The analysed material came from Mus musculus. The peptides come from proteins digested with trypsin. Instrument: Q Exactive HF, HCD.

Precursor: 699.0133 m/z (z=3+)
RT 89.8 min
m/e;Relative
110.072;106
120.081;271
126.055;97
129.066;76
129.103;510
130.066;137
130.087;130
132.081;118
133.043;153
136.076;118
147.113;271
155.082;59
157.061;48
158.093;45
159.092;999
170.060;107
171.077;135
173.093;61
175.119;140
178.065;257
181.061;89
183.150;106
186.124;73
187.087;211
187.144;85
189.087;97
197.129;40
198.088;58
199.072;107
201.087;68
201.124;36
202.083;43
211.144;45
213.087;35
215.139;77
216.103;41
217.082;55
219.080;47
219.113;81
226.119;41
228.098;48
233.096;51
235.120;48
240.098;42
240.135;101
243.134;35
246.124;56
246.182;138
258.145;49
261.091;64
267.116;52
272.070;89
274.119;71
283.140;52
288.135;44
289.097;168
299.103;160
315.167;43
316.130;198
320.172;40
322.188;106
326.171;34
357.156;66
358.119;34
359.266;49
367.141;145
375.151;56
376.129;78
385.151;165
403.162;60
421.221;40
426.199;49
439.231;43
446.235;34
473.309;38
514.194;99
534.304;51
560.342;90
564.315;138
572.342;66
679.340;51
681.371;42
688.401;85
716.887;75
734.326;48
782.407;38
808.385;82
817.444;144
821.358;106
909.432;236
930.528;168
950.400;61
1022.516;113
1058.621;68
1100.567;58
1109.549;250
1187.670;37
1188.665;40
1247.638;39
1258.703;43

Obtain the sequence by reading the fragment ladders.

The neutral mass is 2094.018 Da for the 3+ precursor at m/z 699.0133.

y series, read from the C-terminus, starting from water plus a proton (19.018):
y1 147.113: +128.095 = K
y2 246.182: +99.069 = V
y3 359.266: +113.084 = L/I
y4 473.309: +114.043 = N
y5 560.342: +87.033 = S
y6 688.401: +128.059 = Q
y7 817.444: +129.043 = E
y8 930.528: +113.084 = L/I
y9 1058.621: +128.093 = K
y10 1187.670: +129.049 = E
y11 1258.703: +71.033 = A
Intact peptide (MH+) less the final y ion: 836.32 = residues left unassigned

The b series is read from the N-terminus and starts from a proton (1.007):
b2 217.082: +216.075 = possibly D + T, or E + S
b3 403.162: +186.080 = W

From b 403.162, y 1258.703 and the neutral mass: 434.17 = residues left unassigned

Sequence with mass gaps: (216.075 Da)W(434.17 Da)AEKLEQSNLVK. L stands for leucine or isoleucine, which have the same mass.

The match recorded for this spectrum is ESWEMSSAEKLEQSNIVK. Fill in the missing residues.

216.075 = ES (calculated 216.075)
434.17 = EMSS (calculated 434.147)
Total: 2093.994 Da calculated, 2094.018 Da from the precursor.

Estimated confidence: high
Fragment annotation: 159.092 -> W immonium | 129.103 -> y1-H2O | 147.113 -> y1 | 930.528 -> y8 | 385.151 -> b3-H2O | 817.444 -> y7 | 246.182 -> y2 | 130.087 -> y1-NH3 | 199.072 -> b2-H2O | 514.194 -> b4-H2O | 189.087 -> a2 | 560.342 -> y5 | 688.401 -> y6 | 716.887 -> y13++ | 1058.621 -> y9 | 403.162 -> b3 | 375.151 -> internal SSAE | 217.082 -> b2 | 359.266 -> y3 | 315.167 -> internal SNI | 1258.703 -> y11 | 1188.665 -> y10 iso1 | 782.407 -> y14++ | 473.309 -> y4 | 1187.670 -> y10
Another precursor seems to contribute: C[+57.0215]QSLTEDLEFR/2 at m/z 699.32, with 175.119 -> y1 | 289.097 -> b2 | 322.188 -> y2 | 376.129 -> b3 | 564.315 -> y4 | 679.340 -> y5 | 808.385 -> y6 | 909.432 -> y7 | 1022.516 -> y8 | 1109.549 -> y9